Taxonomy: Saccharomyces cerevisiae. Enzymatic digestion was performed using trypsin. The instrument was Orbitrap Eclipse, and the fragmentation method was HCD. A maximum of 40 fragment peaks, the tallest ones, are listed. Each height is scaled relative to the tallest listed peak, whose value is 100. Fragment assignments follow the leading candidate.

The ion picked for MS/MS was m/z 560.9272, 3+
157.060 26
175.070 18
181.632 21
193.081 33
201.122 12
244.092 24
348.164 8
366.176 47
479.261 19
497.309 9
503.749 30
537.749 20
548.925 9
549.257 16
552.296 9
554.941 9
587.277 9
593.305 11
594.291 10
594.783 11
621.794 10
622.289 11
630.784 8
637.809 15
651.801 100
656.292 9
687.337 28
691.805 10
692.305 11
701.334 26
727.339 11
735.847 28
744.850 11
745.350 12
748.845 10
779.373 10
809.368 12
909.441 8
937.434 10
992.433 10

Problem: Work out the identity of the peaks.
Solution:
y2: 193.081
b3: 366.176
b4: 479.261
b5: 593.305
b6: 779.373
b8: 937.434
b9++: 537.749
b11++: 594.783
b12++: 651.801
b13++: 701.334
b14++: 744.850
y2-H2O: 175.070
b3-H2O: 348.164
b14-H2O++: 735.847
a2: 201.122
b14++ isotope: 745.350

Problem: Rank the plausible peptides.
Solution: DIHINWTGHGGNVSSS
ID confidence: 99%

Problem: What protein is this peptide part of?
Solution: 6-phosphogluconate dehydrogenase, decarboxylating 1 (GND1, P38720), residues 470 to 485.

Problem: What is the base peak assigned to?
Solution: The peak at m/z 651.801 is assigned to b12++, which represents the first 12 residues (DIHINWTGHGGN), charge 2+.

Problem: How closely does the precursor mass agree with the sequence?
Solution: With a calculated m/z of 560.9290, the error comes to -3.2 ppm.

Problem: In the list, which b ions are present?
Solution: b3, b4, b5, b6, b8, b9, b11, b12, b13 and b14.